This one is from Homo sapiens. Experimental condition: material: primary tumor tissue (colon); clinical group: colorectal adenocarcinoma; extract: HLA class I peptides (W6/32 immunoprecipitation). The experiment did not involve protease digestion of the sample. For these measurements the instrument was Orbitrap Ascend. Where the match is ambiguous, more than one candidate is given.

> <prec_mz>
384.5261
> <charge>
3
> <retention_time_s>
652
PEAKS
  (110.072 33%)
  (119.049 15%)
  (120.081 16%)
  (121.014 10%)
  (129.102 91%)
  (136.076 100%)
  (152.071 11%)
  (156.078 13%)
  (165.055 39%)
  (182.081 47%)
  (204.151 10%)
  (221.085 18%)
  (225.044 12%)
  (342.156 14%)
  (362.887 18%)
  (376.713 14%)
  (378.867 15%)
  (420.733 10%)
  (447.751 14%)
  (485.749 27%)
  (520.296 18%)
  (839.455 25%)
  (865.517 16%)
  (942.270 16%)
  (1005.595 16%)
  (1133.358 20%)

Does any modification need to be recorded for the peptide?
Negative.

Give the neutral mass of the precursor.
From (m/z − 1.00728) × 3 we get 1150.556 Da.

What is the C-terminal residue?
Y, tyrosine.

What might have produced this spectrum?
KKSRHDSMY
Match confidence: 0.99
Alternative assignments: none in contention

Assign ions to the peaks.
{"136.076": "Y immonium", "129.102": "b2++", "182.081": "y1", "110.072": "H immonium", "485.749": "b8++", "839.455": "b7", "376.713": "b6++"}

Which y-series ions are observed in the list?
y1.

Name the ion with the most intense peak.
The ion observed at m/z 136.076 is Y immonium. It represents the immonium ion of tyrosine.